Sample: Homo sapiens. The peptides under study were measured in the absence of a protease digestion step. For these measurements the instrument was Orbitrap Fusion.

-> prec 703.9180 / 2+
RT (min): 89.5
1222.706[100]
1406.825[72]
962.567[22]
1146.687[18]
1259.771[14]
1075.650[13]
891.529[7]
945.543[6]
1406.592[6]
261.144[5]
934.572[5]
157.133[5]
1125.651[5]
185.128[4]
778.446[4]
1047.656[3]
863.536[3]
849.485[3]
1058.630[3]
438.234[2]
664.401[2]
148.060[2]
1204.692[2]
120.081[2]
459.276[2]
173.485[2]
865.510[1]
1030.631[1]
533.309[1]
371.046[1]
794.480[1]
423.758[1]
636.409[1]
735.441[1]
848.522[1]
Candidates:
#1 ALPPDKLLNLALE (very strong, 99%)
Modified residues: none; Chemical formula: C65H111N15O19; Theoretical neutral mass: 1405.8181 Da; Error: +2.4 ppm; Matched intensity: 89%; Bond coverage: 8 of 12; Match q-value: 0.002; From protein: DENN domain-containing protein 2C (DENND2C, Q68D51); Observed mass: 1405.821 Da
Annotation:
1222.706[100] = y11
1406.825[72] = parent
962.567[22] = b9
1146.687[18] = b11
1259.771[14] = b12
1075.650[13] = b10
891.529[7] = unassigned
945.543[6] = b9-17
1406.592[6] = unassigned
261.144[5] = y2
934.572[5] = a9
157.133[5] = a2
1125.651[5] = y10
185.128[4] = b2
778.446[4] = unassigned
1047.656[3] = a10
863.536[3] = unassigned
849.485[3] = unassigned
1058.630[3] = b10-17
438.234[2] = int PPDK
664.401[2] = int PPDKLL
148.060[2] = y1
1204.692[2] = y11-18
120.081[2] = unassigned
459.276[2] = unassigned
173.485[2] = unassigned
865.510[1] = unassigned
1030.631[1] = unassigned
533.309[1] = unassigned
371.046[1] = unassigned
794.480[1] = unassigned
423.758[1] = unassigned
636.409[1] = unassigned
735.441[1] = b7
848.522[1] = b8